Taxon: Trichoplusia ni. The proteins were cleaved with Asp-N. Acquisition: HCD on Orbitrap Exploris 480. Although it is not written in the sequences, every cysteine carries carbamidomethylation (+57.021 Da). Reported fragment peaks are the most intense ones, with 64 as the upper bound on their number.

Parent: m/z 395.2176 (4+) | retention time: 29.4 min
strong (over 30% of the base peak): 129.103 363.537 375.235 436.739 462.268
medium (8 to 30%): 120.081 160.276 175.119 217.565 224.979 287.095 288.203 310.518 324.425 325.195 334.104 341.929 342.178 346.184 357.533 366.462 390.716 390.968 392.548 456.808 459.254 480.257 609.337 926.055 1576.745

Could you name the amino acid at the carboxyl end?
R, arginine.

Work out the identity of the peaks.
175.12 y1 +R | 288.20 y2 +L | 375.24 y3 +S | 462.27 y4 +S | 609.34 y5 +F | 366.46 y12++++ | 436.74 b7++ | 390.72 precursor-H2O++++ | 120.08 Imm-F

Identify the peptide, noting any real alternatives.
  DTNRRTKPFSSLR (confident)